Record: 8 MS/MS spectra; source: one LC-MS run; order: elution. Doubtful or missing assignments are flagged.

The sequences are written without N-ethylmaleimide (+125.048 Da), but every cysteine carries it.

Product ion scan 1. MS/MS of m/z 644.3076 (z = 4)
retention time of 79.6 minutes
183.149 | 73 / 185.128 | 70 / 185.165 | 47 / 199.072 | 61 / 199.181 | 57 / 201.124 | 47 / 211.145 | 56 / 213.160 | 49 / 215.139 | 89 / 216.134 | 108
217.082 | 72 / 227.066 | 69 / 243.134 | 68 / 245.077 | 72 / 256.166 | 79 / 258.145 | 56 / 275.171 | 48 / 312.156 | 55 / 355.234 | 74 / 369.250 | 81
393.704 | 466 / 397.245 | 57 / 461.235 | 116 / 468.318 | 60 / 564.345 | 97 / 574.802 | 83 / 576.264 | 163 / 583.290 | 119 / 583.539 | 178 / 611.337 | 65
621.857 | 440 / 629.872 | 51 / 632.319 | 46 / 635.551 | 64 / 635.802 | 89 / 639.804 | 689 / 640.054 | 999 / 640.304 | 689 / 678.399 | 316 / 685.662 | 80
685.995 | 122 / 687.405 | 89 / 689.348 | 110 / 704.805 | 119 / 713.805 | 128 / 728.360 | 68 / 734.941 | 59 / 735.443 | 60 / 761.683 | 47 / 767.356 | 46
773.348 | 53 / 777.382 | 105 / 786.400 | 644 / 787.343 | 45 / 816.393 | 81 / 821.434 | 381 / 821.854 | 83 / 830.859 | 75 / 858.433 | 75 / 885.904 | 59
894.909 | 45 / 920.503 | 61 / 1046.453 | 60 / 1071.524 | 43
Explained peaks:
| m/z | ion |
|---|---|
| 275.171 | y2 |
| 461.235 | y4 |
| 576.264 | y5 |
| 689.348 | y6 |
| 786.400 | y7 |
| 393.704 | y7^2 |
| 574.802 | y10^2 |
| 632.319 | y11^2 |
| 685.662 | y17^3 |
| 728.360 | y18^3 |
| 777.382 | y19^3 |
| 583.290 | y19^4 |
| 245.077 | b2 |
| 713.805 | b11^2 |
| 787.343 | b12^2 |
| 830.859 | b13^2 |
| 894.909 | b14^2 |
| 767.356 | b19^3 |
| 258.145 | y2-NH3 |
| 227.066 | b2-H2O |
| 704.805 | b11-H2O^2 |
| 821.854 | b13-H2O^2 |
| 885.904 | b14-H2O^2 |
| 217.082 | a2 |
| 639.804 | precursor-H2O^4 |
| 640.054 | precursor-NH3^4 |
| 183.149 | PL-CO internal |
| 211.145 | PL internal |
| 216.134 | SK internal |
| 583.539 | y19^4 M+1 |
| 640.304 | precursor-NH3^4 M+1 |
| 685.995 | y17^3 M+1 |
Possible identities:
1) EDFKVREDEYDFSKPLDGQ(deam)QK [moderate, 80%]
2) EDFKVREDEYDFSKPLDGQQ(deam)K [very low, 15%]
Too few site-determining ions to place the modification firmly.

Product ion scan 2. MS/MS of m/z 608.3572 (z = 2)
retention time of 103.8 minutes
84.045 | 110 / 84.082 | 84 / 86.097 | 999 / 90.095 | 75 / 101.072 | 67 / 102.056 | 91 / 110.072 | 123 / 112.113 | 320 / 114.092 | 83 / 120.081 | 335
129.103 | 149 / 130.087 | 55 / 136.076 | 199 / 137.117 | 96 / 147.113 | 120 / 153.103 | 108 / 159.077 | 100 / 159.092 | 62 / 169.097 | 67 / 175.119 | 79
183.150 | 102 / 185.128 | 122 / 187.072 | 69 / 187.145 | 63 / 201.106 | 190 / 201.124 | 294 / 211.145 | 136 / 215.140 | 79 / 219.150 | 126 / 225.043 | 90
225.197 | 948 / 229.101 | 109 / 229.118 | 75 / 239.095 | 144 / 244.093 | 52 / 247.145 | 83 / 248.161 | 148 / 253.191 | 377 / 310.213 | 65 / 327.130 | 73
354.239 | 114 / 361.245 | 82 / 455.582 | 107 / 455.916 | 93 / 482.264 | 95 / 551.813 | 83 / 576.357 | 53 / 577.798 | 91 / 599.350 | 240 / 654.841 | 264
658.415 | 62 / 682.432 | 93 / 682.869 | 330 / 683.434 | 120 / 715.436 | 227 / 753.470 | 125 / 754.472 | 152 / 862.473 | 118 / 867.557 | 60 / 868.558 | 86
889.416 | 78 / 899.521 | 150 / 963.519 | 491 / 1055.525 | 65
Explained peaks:
| m/z | ion |
|---|---|
| 147.113 | y1 |
| 248.161 | y2 |
| 361.245 | y3 |
| 658.415 | y6 |
| 715.436 | y7 |
| 862.473 | y8 |
| 963.519 | y9 |
| 482.264 | y9^2 |
| 253.191 | b2 |
| 354.239 | b3 |
| 129.103 | y1-H2O |
| 130.087 | y1-NH3 |
| 899.521 | y9-CH4SO |
| 112.113 | a1 |
| 225.197 | a2 |
| 576.357 | precursor-CH4SO^2 |
| 599.350 | precursor-H2O^2 |
| 187.145 | LT-CO internal |
| 201.124 | TV internal |
| 215.140 | LT internal |
| 84.082 | imm K-NH3 |
| 86.097 | imm L/I |
Possible identities:
1) (+26)-LLTM(ox)GPTVITK [low, 45%]

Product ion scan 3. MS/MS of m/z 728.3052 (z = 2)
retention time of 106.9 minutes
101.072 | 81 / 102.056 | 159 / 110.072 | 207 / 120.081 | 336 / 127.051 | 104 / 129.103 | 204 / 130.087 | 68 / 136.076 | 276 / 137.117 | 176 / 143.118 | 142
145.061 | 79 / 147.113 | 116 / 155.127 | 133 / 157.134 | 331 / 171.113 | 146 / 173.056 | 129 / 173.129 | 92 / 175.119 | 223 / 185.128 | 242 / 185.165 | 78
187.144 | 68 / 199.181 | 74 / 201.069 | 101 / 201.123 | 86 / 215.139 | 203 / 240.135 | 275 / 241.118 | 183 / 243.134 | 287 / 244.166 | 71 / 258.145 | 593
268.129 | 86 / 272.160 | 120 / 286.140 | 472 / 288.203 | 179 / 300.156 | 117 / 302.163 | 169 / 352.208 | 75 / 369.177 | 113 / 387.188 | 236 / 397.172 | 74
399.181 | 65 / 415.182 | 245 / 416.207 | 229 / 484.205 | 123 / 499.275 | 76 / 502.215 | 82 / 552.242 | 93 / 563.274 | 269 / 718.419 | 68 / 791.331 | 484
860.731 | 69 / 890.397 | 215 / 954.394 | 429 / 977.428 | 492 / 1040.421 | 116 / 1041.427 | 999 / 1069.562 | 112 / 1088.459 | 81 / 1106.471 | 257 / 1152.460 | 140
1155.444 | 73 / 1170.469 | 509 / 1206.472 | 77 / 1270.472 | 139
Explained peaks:
| m/z | ion |
|---|---|
| 175.119 | y1 |
| 552.242 | y4 |
| 1040.421 | y7 |
| 1155.444 | y8 |
| 1270.472 | y9 |
| 185.128 | b2 |
| 300.156 | b3 |
| 415.182 | b4 |
| 1206.472 | y9-CH4SO |
| 397.172 | b4-H2O |
| 954.394 | b8-CH4SO |
| 157.134 | a2 |
| 272.160 | a3 |
| 387.188 | a4 |
| 120.081 | imm F |
| 1041.427 | y7 M+1 |
Possible identities:
1) ALDDCM(ox)IDFDR as its M+1 isotope [moderate, 70%]

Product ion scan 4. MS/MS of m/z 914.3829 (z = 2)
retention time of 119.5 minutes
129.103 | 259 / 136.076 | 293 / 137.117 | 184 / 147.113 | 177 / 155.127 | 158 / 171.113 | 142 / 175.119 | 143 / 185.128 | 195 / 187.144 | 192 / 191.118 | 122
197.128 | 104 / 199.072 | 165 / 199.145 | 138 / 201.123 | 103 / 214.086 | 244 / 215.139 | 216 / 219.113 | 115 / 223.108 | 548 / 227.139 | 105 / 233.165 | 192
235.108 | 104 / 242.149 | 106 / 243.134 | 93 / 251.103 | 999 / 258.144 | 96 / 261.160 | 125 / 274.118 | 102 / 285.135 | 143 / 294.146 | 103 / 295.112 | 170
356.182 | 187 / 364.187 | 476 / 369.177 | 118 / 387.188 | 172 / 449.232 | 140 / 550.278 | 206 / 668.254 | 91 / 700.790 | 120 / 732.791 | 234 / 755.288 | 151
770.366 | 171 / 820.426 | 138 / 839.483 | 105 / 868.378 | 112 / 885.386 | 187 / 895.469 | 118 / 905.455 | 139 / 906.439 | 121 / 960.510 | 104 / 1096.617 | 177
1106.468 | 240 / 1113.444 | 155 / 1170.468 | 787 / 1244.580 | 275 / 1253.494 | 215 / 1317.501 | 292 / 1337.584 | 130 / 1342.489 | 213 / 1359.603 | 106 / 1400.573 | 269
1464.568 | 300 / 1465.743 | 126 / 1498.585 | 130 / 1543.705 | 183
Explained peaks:
| m/z | ion |
|---|---|
| 147.113 | y1 |
| 294.146 | y2 |
| 668.254 | y6 |
| 755.288 | y7 |
| 868.378 | y8 |
| 1342.489 | y11 |
| 1498.585 | y13 |
| 387.188 | b4 |
| 129.103 | y1-H2O |
| 199.072 | b2-H2O |
| 369.177 | b4-H2O |
Possible identities:
1) (ac)-SSLGVDCMLSGDSDM(ox)K [very low, 35%]

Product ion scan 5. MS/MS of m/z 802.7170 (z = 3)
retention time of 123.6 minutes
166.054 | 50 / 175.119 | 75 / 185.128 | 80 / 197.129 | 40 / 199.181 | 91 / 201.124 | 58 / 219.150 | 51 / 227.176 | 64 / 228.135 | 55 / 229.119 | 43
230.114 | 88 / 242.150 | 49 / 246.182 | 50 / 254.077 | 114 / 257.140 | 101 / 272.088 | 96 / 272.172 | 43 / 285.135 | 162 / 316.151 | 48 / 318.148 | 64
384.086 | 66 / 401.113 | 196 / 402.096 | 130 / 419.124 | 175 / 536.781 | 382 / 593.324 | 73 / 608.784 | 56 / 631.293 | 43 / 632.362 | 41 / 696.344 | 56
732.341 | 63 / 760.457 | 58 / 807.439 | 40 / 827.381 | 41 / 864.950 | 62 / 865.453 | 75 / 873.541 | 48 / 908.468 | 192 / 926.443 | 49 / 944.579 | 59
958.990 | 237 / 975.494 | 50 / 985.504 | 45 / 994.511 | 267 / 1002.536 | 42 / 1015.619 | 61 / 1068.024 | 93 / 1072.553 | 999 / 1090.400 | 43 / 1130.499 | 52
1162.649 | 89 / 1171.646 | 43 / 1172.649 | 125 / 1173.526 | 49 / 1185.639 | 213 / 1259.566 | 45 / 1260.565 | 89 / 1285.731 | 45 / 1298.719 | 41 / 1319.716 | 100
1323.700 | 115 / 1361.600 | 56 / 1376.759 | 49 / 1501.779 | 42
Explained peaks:
| m/z | ion |
|---|---|
| 246.182 | y2 |
| 632.362 | y5 |
| 975.494 | y8 |
| 1072.553 | y9 |
| 536.781 | y9^2 |
| 1185.639 | y10 |
| 593.324 | y10^2 |
| 1298.719 | y11 |
| 807.439 | y14^2 |
| 864.950 | y15^2 |
| 908.468 | y16^2 |
| 958.990 | y17^2 |
| 994.511 | y18^2 |
| 1068.024 | y19^2 |
| 272.088 | b2 |
| 419.124 | b3 |
| 985.504 | y18-H2O^2 |
| 254.077 | b2-H2O |
| 401.113 | b3-H2O |
| 402.096 | b3-NH3 |
| 1090.400 | b10-H2O |
| 199.181 | IL-CO internal |
| 201.124 | LS internal |
| 227.176 | IL internal |
| 229.119 | DL internal |
| 316.151 | SDL internal |
| 865.453 | y15^2 M+1 |
Possible identities:
1) (ac)-DNM(ox)ATSDLSDILPEDVEEKVK [low, 55%]

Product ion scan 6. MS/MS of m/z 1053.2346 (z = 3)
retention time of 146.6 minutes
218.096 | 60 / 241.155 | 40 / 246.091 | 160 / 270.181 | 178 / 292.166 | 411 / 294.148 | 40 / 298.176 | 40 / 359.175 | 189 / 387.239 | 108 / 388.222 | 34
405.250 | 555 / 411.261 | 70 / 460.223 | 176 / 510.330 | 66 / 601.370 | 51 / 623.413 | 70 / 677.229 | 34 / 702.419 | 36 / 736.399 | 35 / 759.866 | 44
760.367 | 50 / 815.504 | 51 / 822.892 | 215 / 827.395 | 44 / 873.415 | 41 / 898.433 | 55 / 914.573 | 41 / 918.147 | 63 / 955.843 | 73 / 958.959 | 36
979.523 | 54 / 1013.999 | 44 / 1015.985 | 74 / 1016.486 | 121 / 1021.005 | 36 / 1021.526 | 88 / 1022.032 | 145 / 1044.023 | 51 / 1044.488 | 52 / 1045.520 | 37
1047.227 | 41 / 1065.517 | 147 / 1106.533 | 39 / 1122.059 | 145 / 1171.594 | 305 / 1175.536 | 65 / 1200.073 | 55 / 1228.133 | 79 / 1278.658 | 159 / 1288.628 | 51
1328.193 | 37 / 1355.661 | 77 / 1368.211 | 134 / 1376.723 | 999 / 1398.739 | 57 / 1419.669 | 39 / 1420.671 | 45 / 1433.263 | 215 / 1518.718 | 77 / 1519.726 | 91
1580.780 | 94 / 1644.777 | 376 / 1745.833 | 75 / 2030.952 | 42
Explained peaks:
| m/z | ion |
|---|---|
| 736.399 | y6 |
| 979.523 | y8 |
| 1355.661 | y12 |
| 1518.718 | y13 |
| 759.866 | y13^2 |
| 958.959 | y17^2 |
| 2030.952 | y18 |
| 1015.985 | y18^2 |
| 1065.517 | y19^2 |
| 1122.059 | y20^2 |
| 1171.594 | y21^2 |
| 1228.133 | y22^2 |
| 1278.658 | y23^2 |
| 1328.193 | y24^2 |
| 1376.723 | y25^2 |
| 918.147 | y25^3 |
| 1433.263 | y26^2 |
| 955.843 | y26^3 |
| 292.166 | b2 |
| 405.250 | b3 |
| 601.370 | b5 |
| 702.419 | b6 |
| 815.504 | b7 |
| 914.573 | b8 |
| 1368.211 | y25-NH3^2 |
| 387.239 | b3-H2O |
| 388.222 | b3-NH3 |
| 1047.227 | precursor-NH3^3 |
| 298.176 | PVT internal |
| 411.261 | LPVT internal |
| 510.330 | PVTIV internal |
| 623.413 | PVTIVI internal |
| 760.367 | y13^2 M+1 |
| 1016.486 | y18^2 M+1 |
| 1519.726 | y13 M+1 |
Possible identities:
1) YKLPVTIVIVNNNGIYGGFDKDTFEAIR as its M+1 isotope [very high, 99%]

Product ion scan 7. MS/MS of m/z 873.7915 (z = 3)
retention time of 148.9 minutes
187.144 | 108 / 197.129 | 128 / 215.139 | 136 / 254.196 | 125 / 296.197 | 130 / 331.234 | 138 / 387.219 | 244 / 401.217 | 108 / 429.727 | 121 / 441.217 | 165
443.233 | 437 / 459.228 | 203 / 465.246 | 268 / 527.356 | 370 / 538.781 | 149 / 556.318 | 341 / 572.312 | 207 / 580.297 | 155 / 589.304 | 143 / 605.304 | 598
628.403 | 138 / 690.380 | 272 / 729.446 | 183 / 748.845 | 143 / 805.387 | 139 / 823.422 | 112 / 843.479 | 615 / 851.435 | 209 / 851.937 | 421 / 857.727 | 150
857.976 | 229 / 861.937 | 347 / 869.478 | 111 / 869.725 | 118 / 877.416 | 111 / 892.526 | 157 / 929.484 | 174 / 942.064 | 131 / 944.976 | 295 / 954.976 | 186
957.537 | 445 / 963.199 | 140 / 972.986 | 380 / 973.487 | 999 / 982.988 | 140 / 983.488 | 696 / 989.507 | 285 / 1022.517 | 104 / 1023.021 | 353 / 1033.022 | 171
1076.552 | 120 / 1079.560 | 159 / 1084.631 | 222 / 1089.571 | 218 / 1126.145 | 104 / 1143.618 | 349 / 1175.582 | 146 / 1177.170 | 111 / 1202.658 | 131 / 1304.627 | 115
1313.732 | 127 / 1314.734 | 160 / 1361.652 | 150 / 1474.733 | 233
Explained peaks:
| m/z | ion |
|---|---|
| 331.234 | y3 |
| 527.356 | y5 |
| 628.403 | y6 |
| 729.446 | y7 |
| 957.537 | y9 |
| 1143.618 | y10 |
| 572.312 | y10^2 |
| 1313.732 | y12 |
| 989.507 | b10 |
| 1175.582 | b11 |
| 1304.627 | b12 |
| 1361.652 | b13 |
| 1474.733 | b14 |
| 1314.734 | y12 M+1 |
Possible identities:
1) KLGSGQFGDVWEGLWNNTTPVAIK as its M+2 isotope [high, 90%]

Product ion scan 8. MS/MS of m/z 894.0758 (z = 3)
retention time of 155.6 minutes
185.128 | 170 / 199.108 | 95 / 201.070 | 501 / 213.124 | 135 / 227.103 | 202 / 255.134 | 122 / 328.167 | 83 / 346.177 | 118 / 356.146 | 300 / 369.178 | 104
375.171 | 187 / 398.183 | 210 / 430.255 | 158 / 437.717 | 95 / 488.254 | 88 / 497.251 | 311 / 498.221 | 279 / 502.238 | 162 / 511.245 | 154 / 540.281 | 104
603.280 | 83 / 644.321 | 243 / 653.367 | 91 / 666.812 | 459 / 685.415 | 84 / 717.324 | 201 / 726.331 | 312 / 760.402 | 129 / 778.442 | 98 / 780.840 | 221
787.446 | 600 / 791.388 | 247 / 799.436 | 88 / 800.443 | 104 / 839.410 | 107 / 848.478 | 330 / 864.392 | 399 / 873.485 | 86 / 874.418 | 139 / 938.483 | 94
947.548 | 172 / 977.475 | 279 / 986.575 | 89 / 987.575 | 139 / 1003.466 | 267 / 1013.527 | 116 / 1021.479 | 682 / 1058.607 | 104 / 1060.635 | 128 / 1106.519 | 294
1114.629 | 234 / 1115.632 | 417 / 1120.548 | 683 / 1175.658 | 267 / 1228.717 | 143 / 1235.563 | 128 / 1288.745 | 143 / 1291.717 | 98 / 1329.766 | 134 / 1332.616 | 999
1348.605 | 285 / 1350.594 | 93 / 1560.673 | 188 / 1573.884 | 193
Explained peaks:
| m/z | ion |
|---|---|
| 375.171 | y2 |
| 488.254 | y3 |
| 603.280 | y4 |
| 717.324 | y5 |
| 864.392 | y6 |
| 977.475 | y7 |
| 1106.519 | y8 |
| 1235.563 | y9 |
| 1332.616 | y10 |
| 666.812 | y10^2 |
| 1560.673 | y11 |
| 780.840 | y11^2 |
| 398.183 | b3 |
| 497.251 | b4 |
| 644.321 | b5 |
| 791.388 | b6 |
| 1021.479 | b8 |
| 511.245 | b8^2 |
| 1120.548 | b9 |
| 1348.605 | b10 |
| 874.418 | b7-H2O |
| 437.717 | b7-H2O^2 |
| 1003.466 | b8-H2O |
| 502.238 | b8-H2O^2 |
| 199.108 | PE-CO internal |
| 227.103 | PE internal |
| 356.146 | PEE internal |
Possible identities:
1) (+26)-YAHVFFTEVCPEELFNDLCK [low, 60%]

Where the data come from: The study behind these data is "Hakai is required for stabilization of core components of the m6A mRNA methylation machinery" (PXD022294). Species: Drosophila melanogaster. Conditions of this sample: strain: S2R+; material: cells; silac mix: Hakai knockdown (heavy) vs lacZ control knockdown (light), forward. Peptides were generated by digestion with trypsin. How were the spectra acquired? On Q Exactive Plus, using HCD.